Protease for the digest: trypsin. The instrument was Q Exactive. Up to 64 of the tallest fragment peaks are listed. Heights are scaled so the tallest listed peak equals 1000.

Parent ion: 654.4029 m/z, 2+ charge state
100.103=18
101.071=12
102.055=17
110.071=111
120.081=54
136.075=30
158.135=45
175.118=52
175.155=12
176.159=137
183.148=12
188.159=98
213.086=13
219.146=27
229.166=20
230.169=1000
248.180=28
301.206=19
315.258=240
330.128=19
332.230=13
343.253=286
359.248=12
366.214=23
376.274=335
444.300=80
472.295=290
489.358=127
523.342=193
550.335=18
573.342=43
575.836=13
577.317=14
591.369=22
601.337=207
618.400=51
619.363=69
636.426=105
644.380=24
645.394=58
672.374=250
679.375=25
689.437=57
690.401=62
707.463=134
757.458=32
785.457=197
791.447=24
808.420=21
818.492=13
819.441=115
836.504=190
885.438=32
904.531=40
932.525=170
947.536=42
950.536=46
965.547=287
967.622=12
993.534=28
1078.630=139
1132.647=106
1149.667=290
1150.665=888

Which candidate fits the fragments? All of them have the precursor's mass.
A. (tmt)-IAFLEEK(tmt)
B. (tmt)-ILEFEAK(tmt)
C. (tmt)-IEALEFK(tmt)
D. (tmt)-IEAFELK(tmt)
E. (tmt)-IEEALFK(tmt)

Candidate E, (tmt)-IEEALFK(tmt). Matched fragment ions of the b and y series: 4 for A, 4 for B, 8 for C, 10 for D and 12 for E.

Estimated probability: 0.85
Alternatives: (tmt)-LEFAELK(tmt) (confidence 0.10)
Fragment annotation (first sequence): E immonium 102.055, F immonium 120.081, cleaved tag 230.169, a1 315.258, internal EEA 330.128, b1 343.253, y1-NH3 359.248, y1 376.274, a2 444.300, b2 472.295, y2 523.342, a3 573.342, b3 601.337, y3 636.426, a4 644.380, prec-H2O 2+ 645.394, b4 672.374, y4 707.463, a5 757.458, b5 785.457, y5-H2O 818.492, y5 836.504, a6 904.531, b6 932.525, y6-H2O 947.536, y6 965.547